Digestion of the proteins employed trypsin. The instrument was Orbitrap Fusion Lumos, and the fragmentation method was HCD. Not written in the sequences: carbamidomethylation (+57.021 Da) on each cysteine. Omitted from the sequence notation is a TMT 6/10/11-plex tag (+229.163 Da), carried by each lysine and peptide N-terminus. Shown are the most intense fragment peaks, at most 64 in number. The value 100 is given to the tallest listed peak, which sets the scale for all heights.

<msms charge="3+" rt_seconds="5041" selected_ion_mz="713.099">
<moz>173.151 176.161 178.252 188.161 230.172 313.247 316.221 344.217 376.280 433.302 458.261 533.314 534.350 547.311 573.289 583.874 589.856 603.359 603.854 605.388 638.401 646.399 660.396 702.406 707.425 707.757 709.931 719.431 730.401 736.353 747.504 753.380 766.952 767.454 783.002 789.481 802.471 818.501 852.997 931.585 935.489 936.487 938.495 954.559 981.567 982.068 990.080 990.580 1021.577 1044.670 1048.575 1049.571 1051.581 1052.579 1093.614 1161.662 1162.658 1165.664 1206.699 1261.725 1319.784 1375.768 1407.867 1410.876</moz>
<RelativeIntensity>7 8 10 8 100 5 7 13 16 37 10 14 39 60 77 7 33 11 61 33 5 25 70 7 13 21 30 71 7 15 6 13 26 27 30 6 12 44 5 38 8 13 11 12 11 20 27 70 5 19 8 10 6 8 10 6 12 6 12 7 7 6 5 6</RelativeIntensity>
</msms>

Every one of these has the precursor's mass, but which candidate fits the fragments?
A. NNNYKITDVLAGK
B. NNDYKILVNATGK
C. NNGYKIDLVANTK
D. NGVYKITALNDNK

B = NNDYKILVNATGK.

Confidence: firm, 99%
Fragment assignments: intact tag = 230.172 | a(1) = 316.221 | b(1) = 344.217 | y(1) = 376.280 | y(2) = 433.302 | b(2) = 458.261 | y(3) = 534.350 | b(5) 2+ = 547.311 | b(3) = 573.289 | b(6) 2+ = 603.854 | y(4) = 605.388 | b(7) 2+ = 660.396 | y(5)-NH3 = 702.406 | p-NH3 3+ = 707.425 | p-NH3 3+ iso1 = 707.757 | b(8) 2+ = 709.931 | y(5) = 719.431 | b(4) = 736.353 | int(YKIL) = 747.504 | b(9) 2+ = 766.952 | b(9) 2+ iso1 = 767.454 | y(10) 2+ = 783.002 | b(10) 2+ = 802.471 | y(6) = 818.501 | b(11) 2+ = 852.997 | y(7) = 931.585 | y(8) = 1044.670 | b(5) = 1093.614 | b(6) = 1206.699 | b(7) = 1319.784